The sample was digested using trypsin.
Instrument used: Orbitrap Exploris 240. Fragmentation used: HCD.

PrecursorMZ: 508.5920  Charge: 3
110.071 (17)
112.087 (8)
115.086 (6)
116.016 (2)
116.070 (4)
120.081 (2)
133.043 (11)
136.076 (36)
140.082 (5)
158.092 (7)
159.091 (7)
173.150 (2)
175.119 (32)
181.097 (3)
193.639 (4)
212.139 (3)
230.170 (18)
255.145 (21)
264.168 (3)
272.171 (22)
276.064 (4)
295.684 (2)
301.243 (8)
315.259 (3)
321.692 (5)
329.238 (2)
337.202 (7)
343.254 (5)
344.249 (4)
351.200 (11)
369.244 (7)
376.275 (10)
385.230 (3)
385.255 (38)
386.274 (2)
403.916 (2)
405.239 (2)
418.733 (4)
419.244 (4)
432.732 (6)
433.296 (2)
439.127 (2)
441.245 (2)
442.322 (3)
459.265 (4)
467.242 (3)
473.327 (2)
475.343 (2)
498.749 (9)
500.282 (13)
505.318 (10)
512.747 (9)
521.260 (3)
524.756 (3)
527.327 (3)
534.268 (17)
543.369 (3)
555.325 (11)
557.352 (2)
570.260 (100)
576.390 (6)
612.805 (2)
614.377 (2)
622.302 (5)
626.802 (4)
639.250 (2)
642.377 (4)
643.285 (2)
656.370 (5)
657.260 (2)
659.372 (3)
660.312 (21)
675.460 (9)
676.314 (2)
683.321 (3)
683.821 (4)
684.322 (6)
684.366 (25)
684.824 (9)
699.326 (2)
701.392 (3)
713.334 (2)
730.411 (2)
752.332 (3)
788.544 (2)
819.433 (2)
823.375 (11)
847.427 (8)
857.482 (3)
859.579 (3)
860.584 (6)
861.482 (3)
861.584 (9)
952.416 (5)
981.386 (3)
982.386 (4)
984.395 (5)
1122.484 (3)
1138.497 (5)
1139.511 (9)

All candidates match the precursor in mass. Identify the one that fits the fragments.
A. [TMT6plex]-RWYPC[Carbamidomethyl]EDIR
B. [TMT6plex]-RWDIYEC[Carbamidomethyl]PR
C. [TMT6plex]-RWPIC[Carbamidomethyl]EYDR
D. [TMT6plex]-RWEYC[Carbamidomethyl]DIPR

The answer is D.

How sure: 99%
Peak annotations: 175.119 (y1+), 272.171 (y2+), 385.255 (y3+), 500.282 (y4+), 660.312 (y5+), 823.375 (y6+), 952.416 (y7+), 1138.497 (y8+), 386.274 (b1+), 193.639 (b1++), 701.392 (b3+), 351.200 (b3++), 432.732 (b4++), 512.747 (b5++), 1139.511 (b6+), 570.260 (b6++), 626.802 (b7++), 158.092 (y1-NH3+), 255.145 (y2-NH3+), 643.285 (y5-NH3+), 555.325 (b2-NH3+), 684.366 (b3-NH3+), 847.427 (b4-NH3+), 1122.484 (b6-NH3+), 276.064 (int. C[Carbamidomethyl]D), 439.127 (int. YC[Carbamidomethyl]D), 112.087 (imm R-NH3), 133.043 (imm C(cam)), 136.076 (imm Y), 159.091 (imm W), 230.170 (cleaved tag)